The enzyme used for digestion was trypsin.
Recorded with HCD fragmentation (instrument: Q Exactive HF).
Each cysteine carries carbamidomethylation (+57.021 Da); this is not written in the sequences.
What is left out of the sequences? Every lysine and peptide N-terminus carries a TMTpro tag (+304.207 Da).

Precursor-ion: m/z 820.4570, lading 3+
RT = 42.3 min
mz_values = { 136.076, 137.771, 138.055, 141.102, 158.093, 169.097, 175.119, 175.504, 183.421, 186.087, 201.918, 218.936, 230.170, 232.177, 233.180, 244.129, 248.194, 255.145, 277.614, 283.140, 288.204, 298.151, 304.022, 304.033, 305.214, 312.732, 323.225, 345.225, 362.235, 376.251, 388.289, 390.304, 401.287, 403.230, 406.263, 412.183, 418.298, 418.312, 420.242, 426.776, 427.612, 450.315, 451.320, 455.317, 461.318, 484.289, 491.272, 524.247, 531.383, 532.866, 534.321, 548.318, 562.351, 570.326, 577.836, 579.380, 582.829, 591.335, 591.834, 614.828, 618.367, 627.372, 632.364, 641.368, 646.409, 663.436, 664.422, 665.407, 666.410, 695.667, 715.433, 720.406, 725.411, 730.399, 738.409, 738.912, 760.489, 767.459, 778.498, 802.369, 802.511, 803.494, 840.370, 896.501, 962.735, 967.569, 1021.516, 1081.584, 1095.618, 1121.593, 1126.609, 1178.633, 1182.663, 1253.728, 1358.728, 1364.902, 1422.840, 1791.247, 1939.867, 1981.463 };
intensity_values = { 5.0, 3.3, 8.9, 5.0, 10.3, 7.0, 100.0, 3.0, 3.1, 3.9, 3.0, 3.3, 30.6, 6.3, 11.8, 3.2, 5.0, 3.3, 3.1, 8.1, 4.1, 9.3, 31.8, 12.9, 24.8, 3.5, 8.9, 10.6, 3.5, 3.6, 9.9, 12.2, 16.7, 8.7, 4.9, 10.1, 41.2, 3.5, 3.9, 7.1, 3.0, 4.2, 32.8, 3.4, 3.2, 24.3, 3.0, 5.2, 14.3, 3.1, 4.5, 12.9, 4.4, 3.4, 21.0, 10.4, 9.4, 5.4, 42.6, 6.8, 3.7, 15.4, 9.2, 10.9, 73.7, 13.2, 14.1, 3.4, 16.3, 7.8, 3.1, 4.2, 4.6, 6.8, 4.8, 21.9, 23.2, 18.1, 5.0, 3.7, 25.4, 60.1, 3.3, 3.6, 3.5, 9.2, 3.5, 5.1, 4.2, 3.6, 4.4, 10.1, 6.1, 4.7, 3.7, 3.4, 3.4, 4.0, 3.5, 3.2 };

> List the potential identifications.
KDDQSVPANETSQK - 99%

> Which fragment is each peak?
451.320: y1, 579.380: y2, 666.410: y3, 767.459: y4, 896.501: y5, 1081.584: y7, 1178.633: y8, 426.776: b2^2, 967.569: b3, 484.289: b3^2, 548.318: b4^2, 1182.663: b5, 591.834: b5^2, 641.368: b6^2, 725.411: b8^2, 562.351: y2-NH3, 582.829: b5-H2O^2, 632.364: b6-H2O^2, 283.140: PAN internal, 412.183: PANE internal, 305.214: tag ion